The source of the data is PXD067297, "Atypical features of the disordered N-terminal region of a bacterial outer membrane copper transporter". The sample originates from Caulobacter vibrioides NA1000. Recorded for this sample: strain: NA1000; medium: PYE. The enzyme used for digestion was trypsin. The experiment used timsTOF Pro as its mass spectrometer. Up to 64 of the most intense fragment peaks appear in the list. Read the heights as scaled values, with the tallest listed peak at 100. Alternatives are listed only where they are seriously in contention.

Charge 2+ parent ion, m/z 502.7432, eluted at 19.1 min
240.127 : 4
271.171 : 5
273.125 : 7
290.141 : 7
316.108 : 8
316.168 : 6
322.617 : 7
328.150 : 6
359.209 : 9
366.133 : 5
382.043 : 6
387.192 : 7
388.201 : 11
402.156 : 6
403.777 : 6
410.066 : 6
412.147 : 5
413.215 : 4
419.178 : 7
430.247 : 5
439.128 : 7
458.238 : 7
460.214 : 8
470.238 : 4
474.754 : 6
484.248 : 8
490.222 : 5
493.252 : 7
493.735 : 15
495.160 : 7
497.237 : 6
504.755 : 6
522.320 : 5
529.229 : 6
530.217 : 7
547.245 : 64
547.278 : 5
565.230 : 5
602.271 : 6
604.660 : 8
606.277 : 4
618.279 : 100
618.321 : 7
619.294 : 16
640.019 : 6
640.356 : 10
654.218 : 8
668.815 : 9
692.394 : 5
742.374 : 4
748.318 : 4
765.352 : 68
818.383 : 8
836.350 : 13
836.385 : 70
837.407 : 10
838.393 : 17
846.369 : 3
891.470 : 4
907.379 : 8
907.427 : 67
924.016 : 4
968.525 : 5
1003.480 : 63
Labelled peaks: 290.141 = y2 +DR, 490.222 = y4 +AE, 547.245 = y5 +G, 618.279 = y6 +A, 765.352 = y7 +F, 836.385 = y8 +A, 907.427 = y9 +A, 458.238 = b5, 402.156 = y3-NH3, 529.229 = y5-H2O, 530.217 = y5-NH3, 748.318 = y7-NH3, 818.383 = y8-H2O, 493.735 = precursor-H2O^2
Possible peptides: {"PAAFAGAEDR": "99%"}
PTMs: none; Mass error: -0.5 ppm; Matched intensity: 52%; Cleavages seen: 7 of 9; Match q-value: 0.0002; Protein match: DUF1993 domain-containing protein (CCNA_03769, A0A0H3CD32); Species: Caulobacter vibrioides; Termini: one end was not made by the enzyme; Residues the ladder does not order: A7-E8, D9-R10